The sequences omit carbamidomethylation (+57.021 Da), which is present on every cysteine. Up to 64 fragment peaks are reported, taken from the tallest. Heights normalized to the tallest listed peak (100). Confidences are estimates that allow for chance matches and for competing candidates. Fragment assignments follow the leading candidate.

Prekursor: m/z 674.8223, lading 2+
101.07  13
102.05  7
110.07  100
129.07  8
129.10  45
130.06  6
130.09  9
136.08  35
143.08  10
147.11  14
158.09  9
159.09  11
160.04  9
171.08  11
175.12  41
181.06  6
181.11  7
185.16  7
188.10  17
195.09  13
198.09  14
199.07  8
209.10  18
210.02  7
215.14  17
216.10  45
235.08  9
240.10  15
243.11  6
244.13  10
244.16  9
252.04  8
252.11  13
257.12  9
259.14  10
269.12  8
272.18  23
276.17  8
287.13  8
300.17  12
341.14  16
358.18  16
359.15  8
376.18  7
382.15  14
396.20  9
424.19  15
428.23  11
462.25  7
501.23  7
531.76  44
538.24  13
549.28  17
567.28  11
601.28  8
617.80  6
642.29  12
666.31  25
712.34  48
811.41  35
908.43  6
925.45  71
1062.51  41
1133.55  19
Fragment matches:
m/z 175.12: y1 +R
m/z 276.17: y2 +T
m/z 462.25: y3 +W
m/z 549.28: y4 +S
m/z 712.34: y5 +Y
m/z 811.41: y6 +V
m/z 925.45: y7 +N
m/z 1062.51: y8 +H
m/z 531.76: y8^2
m/z 1133.55: y9 +A
m/z 567.28: y9^2
m/z 216.10: b2 +NT
m/z 287.13: b3 +A
m/z 424.19: b4 +H
m/z 538.24: b5 +N
m/z 158.09: y1-17
m/z 908.43: y7-17
m/z 198.09: b2-18
m/z 199.07: b2-17
m/z 269.12: b3-18
m/z 188.10: a2
m/z 259.14: a3
m/z 396.20: a4
m/z 666.31: precursor-17^2
m/z 181.11: internal AH-28
m/z 209.10: internal AH
m/z 252.11: internal HN
m/z 110.07: immonium H
m/z 136.08: immonium Y
m/z 159.09: immonium W
Match: NTAHNVYSWTR
Posterior probability: 99%
Modified residues: none | Theoretical neutral mass: 1347.6320 Da | Error: -1.4 ppm | Explained intensity: 65% | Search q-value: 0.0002 | Order not fixed by the main ion series: N1-T2

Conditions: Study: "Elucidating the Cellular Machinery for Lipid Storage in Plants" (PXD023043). The sample was sourced from Nicotiana benthamiana. Recorded for this sample: material: leaf GFP affinity capture eluate; extract: GFP-Trap pull-down, in-gel trypsin digest. Proteolysis: trypsin. The instrument in this experiment was Q Exactive.